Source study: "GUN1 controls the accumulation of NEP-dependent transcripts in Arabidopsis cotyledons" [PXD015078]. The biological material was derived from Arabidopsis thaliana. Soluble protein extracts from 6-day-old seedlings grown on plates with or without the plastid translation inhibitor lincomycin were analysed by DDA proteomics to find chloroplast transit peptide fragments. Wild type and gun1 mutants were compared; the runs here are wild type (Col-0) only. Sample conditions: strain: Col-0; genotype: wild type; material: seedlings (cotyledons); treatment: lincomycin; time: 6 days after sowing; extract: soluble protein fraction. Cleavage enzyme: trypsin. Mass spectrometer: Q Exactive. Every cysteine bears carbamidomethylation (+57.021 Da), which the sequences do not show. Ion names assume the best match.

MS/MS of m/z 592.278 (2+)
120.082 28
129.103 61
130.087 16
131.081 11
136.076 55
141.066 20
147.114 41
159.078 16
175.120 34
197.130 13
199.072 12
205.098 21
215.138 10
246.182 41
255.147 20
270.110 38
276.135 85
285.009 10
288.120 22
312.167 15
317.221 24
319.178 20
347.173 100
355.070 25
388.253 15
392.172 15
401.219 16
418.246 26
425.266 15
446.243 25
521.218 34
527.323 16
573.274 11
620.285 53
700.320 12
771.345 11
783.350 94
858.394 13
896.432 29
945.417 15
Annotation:
- a(2), 131.081
- imm. Y, 136.076
- b(2)-H2O, 141.066
- b(2), 159.078
- y(1), 175.120
- b(3)-H2O, 270.110
- b(3), 288.120
- y(3), 392.172
- y(4), 521.218
- y(5), 620.285
- y(6), 783.350
- y(7), 896.432
Top candidate: ASELYVECGR
Probability correct: 0.99
Modifications: only the fixed ones
Molecular formula: C49H78N14O18S
Intensity explained: 37%
Bond coverage: 7 of 9
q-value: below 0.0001
Precursor neutral mass: 1182.541 Da
Order not shown by the fragments: A1-S2, C8-G9